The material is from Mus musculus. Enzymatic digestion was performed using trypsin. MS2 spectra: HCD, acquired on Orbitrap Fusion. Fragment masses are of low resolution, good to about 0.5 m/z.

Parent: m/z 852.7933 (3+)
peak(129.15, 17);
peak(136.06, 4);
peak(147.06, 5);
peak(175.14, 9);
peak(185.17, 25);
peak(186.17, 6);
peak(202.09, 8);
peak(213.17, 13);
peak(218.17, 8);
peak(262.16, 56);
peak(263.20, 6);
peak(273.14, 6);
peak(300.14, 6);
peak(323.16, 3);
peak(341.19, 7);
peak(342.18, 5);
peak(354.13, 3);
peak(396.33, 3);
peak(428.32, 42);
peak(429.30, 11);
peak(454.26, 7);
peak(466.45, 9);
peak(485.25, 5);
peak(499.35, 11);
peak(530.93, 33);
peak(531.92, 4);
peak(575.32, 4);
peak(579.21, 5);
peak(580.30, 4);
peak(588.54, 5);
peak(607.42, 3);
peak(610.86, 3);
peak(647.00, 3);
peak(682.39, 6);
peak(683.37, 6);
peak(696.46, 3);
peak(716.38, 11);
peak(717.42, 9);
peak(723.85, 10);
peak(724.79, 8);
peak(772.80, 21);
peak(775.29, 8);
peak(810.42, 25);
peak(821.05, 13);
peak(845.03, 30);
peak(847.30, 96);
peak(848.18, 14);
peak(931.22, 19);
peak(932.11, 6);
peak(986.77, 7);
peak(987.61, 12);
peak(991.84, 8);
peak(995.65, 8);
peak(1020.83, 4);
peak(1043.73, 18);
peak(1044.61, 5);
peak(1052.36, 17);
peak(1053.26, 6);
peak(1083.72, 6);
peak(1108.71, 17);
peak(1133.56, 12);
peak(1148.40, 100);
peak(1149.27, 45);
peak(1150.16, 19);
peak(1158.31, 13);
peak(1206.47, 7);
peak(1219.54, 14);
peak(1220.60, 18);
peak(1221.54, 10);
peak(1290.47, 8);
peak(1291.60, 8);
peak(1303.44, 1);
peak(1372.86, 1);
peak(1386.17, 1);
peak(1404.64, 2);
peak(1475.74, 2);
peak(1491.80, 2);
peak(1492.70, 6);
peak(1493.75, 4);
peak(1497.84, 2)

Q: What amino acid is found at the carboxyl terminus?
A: Arginine, R.

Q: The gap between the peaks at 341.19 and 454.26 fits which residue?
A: Gap of 113.07 observed, consistent with residue mass 113.08 for leucine or isoleucine (L/I).

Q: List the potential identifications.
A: KLVIIEGDLERTEERAELAESR, probability 0.99

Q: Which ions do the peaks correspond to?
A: y1 (175.14), y2 (262.16), y5 (575.32), y7 (775.29), y8²⁺ (466.45), y9²⁺ (530.93), y11 (1290.47), y12²⁺ (723.85), y14²⁺ (845.03), y16²⁺ (931.22), y17²⁺ (995.65), y18²⁺ (1052.36), y19²⁺ (1108.71), y20²⁺ (1158.31), y20³⁺ (772.80), y21³⁺ (810.42), b3 (341.19), b4 (454.26), b6 (696.46), b17²⁺ (991.84), b19²⁺ (1083.72), b20²⁺ (1148.40), b3-H2O (323.16), y11+i (1291.60)

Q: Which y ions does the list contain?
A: y1, y2, y5, y7, y8, y9, y11, y12, y14, y16, y17, y18, y19, y20 and y21.

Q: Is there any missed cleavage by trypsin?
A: Yes: after K1, R11 and R15 (3 in all).

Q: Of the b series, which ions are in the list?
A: b3, b4, b6, b17, b19 and b20.

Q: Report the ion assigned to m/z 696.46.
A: m/z 696.46 is labelled b6, which refers to the first 6 residues (KLVIIE), charge 1+.